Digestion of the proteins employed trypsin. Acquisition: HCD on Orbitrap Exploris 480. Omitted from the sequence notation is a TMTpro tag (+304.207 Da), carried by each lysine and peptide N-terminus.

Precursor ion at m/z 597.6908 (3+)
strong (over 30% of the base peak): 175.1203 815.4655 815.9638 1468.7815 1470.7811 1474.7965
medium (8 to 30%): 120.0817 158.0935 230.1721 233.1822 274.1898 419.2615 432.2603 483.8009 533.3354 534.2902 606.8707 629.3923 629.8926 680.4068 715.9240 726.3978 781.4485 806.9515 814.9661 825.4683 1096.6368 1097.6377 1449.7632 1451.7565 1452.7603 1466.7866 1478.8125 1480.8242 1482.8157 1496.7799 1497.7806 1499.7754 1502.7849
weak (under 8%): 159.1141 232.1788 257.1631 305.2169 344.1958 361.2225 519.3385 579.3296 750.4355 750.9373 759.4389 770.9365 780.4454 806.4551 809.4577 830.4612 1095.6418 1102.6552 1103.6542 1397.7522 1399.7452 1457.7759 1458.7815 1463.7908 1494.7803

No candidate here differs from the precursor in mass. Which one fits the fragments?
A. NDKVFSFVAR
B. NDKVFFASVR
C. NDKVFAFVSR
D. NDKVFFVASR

B
Ion matches (b and y): 10 for A, 16 for B, 12 for C and 12 for D.

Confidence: 99%
Labelled peaks: y1 at 175.1203, y2 at 274.1898, y3 at 361.2225, y4 at 432.2603, y5 at 579.3296, y6 at 726.3978, y7 at 825.4683, y8²⁺ at 629.3923, b1 at 419.2615, b2 at 534.2902, b3²⁺ at 483.8009, b4²⁺ at 533.3354, b5²⁺ at 606.8707, b6²⁺ at 680.4068, b7²⁺ at 715.9240, b8²⁺ at 759.4389, y1-NH3 at 158.0935, y2-NH3 at 257.1631, y3-NH3 at 344.1958, b8-H2O²⁺ at 750.4355, immonium F at 120.0817, intact tag at 305.2169, y8²⁺ isotope at 629.8926, b8-H2O²⁺ isotope at 750.9373